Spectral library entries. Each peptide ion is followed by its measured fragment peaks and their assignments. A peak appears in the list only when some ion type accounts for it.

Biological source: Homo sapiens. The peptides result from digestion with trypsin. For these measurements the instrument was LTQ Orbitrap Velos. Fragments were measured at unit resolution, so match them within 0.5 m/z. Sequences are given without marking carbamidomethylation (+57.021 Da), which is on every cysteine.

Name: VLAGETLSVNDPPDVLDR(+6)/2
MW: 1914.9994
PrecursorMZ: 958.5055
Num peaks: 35
409.21 4 y3
442.24 2 a5
508.23 4 y4
509.22 2 y4 M+1
553.27 4 b6-H2O
571.20 3 b6
623.32 3 y5
666.34 7 b7-H2O
684.34 9 b7
720.46 4 y6
753.40 4 b8-H2O
788.41 4 y14++
799.45 4 y7-H2O
817.39 100 y7
852.28 19 y16++ or b9-H2O
870.42 8 b9
914.42 10 y8-H2O
932.40 14 y8
984.54 4 b10
1029.49 2 y9-NH3
1046.44 33 y9
1081.41 8 b11-H2O
1099.46 53 b11
1145.47 14 y10
1196.53 3 b12
1214.50 2 y11-H2O
1232.52 38 y11
1345.55 8 y12
1408.62 3 b14
1446.66 6 y13
1489.65 1 b15-H2O
1490.54 1 b15-H2O M+1
1507.66 4 b15
1620.75 3 b16
1735.67 3 b17
Probability correct: 0.99

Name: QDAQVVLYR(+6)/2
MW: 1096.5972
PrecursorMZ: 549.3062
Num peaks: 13
181.17 1 y1
227.10 2 b2-NH3
344.19 5 y2
426.16 5 b4-NH3
457.27 14 y3
525.26 13 b5-NH3
540.32 100 precursor-H2O++
556.36 13 y4
624.27 8 b6-NH3
655.46 11 y5
765.54 4 y6-H2O
783.44 3 y6
854.44 4 y7
Probability correct: 0.99